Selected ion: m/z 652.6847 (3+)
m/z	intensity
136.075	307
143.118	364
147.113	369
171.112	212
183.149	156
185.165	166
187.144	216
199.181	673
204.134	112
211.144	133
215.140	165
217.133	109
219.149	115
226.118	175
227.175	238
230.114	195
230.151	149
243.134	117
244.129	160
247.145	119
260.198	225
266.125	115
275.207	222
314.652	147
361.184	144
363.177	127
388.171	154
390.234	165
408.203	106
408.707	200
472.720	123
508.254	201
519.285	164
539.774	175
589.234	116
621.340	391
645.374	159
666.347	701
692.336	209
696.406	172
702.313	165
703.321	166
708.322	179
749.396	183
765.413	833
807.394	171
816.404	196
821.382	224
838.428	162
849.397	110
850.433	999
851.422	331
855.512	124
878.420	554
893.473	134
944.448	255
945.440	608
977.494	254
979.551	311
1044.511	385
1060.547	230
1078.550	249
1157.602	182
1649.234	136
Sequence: AVTKFESDVTIVFEDKK
Confidence in the match: almost certain, 99%
Modifications: none
Chemical formula: C89H142N20O29
Precursor mass error: +3.6 ppm
Backbone bonds with an ion: 10 of 16
Protein: Phosphocarrier, HPr family (ANACAC_03720, B0MJA8)
Residues: 25-41
Taxon: Anaerostipes caccae
Order taken from the database: A1-V2, T3-D8
Ions assigned: a8+ at 850.433; y6+ at 765.413; y5+ at 666.347; b8+ at 878.420; y1+ at 147.113; a2+ at 143.118; y8+ at 979.551; b9+ at 977.494; b10+ at 1078.550; b10-H2O+ at 1060.547; y2+ at 275.207; b2+ at 171.112; b10++ at 539.774; y3+ at 390.234; y4+ at 519.285; y15++ at 893.473

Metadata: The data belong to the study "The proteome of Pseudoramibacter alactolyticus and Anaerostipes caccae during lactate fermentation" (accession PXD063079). Species in the dataset: Anaerostipes caccae and Pseudoramibacter alactolyticus. Sample details: material: cells; time: mid-exponential phase. Proteins were subjected to digestion with trypsin. Recorded with HCD fragmentation (instrument: Q Exactive).